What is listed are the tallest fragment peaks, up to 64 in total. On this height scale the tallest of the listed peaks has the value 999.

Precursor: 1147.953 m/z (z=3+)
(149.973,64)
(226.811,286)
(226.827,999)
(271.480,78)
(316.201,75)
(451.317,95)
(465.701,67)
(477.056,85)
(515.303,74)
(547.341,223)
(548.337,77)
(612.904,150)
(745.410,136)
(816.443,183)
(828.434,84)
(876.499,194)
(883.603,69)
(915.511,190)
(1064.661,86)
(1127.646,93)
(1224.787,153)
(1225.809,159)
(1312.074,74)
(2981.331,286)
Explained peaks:
mz,ion
451.32,y1 +K(+304.21)
1224.79,y5
612.90,y5++
876.50,y9++
547.34,b2 +(+304.21)-IE
816.44,b5 +PGD
915.51,b6 +V
1127.65,b8 +LV
Leading candidate: (+304.21)-IEPGDVLVTDMTDPDWEPIMK(+304.21)K(+304.21)
Match probability: 0.90
Modified residues: a TMTpro tag on the N-terminus, a TMTpro tag on K21 and a TMTpro tag on K22
Elemental formula: C136[13C]21H252N28[15N]6O46S2
Monoisotopic mass: 3440.8393 Da
Share of listed intensity explained: 32%
Observed mass: 3440.837 Da
Residues the ladder does not order: I1-E2, P3-D5, L7-V8, T9-D13, P14-E17, P18-K21

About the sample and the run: For digestion, trypsin was used. Which instrument? Orbitrap Fusion Lumos.